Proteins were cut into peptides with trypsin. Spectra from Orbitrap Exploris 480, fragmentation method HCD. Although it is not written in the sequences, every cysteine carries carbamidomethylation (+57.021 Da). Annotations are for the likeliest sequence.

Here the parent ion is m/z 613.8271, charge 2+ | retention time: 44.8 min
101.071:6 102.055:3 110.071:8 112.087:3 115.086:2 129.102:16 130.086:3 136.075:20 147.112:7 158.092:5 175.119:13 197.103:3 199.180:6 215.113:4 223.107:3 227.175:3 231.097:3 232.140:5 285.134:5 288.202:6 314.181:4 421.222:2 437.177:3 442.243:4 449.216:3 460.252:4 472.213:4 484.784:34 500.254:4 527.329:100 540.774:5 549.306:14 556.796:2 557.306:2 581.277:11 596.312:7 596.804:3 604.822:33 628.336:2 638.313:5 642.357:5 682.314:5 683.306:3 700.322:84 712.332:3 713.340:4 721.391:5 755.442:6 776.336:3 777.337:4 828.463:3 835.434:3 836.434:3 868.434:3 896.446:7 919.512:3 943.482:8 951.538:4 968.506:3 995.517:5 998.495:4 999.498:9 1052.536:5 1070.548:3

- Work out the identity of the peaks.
  175.119 y1 +R, 232.140 y2 +G, 527.329 y5 +PVV, 642.357 y6 +D, 755.442 y7 +L, 484.784 y9²⁺ +GR, 549.306 y10²⁺ +E, 472.213 b4, 700.322 b6 +LD, 896.446 b8 +PV, 995.517 b9 +V, 1052.536 b10 +G, 158.092 y1-NH3, 215.113 y2-NH3, 314.181 y3-NH3, 951.538 y9-NH3, 682.314 b6-H2O, 102.055 a1, 231.097 a2, 604.822 precursor-H2O²⁺, 442.243 int(GRLD), 112.087 imm R-NH3

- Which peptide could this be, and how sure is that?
  EEGRLDPVVGR, 0.99